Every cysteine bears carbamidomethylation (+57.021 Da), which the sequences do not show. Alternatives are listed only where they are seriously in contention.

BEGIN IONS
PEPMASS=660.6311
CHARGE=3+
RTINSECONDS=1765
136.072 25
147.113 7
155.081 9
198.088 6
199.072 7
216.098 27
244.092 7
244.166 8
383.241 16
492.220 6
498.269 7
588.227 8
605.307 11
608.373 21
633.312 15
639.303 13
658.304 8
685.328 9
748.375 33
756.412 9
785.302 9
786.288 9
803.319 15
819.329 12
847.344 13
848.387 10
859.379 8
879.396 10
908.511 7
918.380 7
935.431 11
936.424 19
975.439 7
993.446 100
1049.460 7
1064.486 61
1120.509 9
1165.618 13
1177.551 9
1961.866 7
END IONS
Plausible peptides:
#1 TNEDQTNLAGGMSYDHVK, 0.99
Modifications: none; Elemental formula: C81H126N24O32S; Error: +1.2 ppm; Intensity explained: 53%; Bond coverage: 10 of 17; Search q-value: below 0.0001; Source protein: RAD50-interacting protein 1 (SMACR_03709, A0A8S9A0Y9); Position in protein: 540-557; Organism: Sordaria macrospora; Measured neutral mass: 1978.871 Da
Peaks accounted for: 147.113 -> y1, 383.241 -> y3, 498.269 -> y4, 879.396 -> y7, 936.424 -> y8, 993.446 -> y9, 1064.486 -> y10, 216.098 -> b2, 588.227 -> b5, 803.319 -> b7, 975.439 -> y9-18, 198.088 -> b2-18, 199.072 -> b2-17, 785.302 -> b7-18, 786.288 -> b7-17, 244.092 -> int. NE

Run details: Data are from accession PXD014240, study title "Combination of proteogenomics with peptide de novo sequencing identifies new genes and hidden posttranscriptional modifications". organism=Sordaria macrospora. Sample details: strain: R19027 (wild type); genotype: wild type; genome: PRJNA391581; material: mycelium; time: 7 days; medium: BMM liquid medium; method: trypsin digestion, pH 8. The protein sample was treated with trypsin for digestion.